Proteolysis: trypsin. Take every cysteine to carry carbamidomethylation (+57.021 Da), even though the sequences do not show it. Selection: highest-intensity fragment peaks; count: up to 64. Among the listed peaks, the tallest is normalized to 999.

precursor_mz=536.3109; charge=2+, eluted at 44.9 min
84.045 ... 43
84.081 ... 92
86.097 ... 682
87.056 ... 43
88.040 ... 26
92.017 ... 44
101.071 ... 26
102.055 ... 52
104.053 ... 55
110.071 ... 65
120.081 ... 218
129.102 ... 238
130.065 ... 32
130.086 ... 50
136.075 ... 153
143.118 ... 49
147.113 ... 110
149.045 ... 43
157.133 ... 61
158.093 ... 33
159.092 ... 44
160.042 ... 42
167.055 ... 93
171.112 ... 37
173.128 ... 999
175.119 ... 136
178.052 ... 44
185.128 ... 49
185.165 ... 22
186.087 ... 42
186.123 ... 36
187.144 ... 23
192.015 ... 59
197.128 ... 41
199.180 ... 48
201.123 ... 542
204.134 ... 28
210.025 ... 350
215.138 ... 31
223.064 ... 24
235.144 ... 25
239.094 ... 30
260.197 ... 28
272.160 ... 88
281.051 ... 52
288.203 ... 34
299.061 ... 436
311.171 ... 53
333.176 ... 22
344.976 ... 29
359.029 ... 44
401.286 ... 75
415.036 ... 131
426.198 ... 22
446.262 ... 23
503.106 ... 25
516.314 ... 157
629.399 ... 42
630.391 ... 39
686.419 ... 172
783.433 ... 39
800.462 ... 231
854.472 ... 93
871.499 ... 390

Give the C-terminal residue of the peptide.
Arginine, R.

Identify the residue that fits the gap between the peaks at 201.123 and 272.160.
The match is alanine (A): gap 71.037, residue mass 71.037.

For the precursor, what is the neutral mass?
First m/z − 1.00728, then × 2: 1070.607 Da.

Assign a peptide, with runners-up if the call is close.
SIANGIDIIR - 0.99

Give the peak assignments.
a2+ at 173.13 | imm(L/I) at 86.10 | b2+ at 201.12 | y8+ at 871.50 | y7+ at 800.46 | y6+ at 686.42 | y4+ at 516.31 | y1+ at 175.12 | y8-NH3+ at 854.47 | b3+ at 272.16 | y3+ at 401.29 | int IA-CO at 157.13 | int IA at 185.13 | int GI-CO at 143.12 | imm(N) at 87.06 | y5+ at 629.40 | int AN at 186.09 | y7-NH3+ at 783.43 | int GI at 171.11 | y2+ at 288.20 | y1-NH3+ at 158.09 | imm(D) at 88.04 | b5-NH3+ at 426.20

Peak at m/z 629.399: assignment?
The peak at m/z 629.399 comes from y5+, that is, the last 5 residues (IDIIR), charge 1+.

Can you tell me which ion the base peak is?
The signal at m/z 173.128 is annotated a2+: the first 2 residues (SI), charge 1+, minus CO.

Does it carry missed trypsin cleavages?
No missed cleavages.

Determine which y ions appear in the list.
y1, y2, y3, y4, y5, y6, y7 and y8.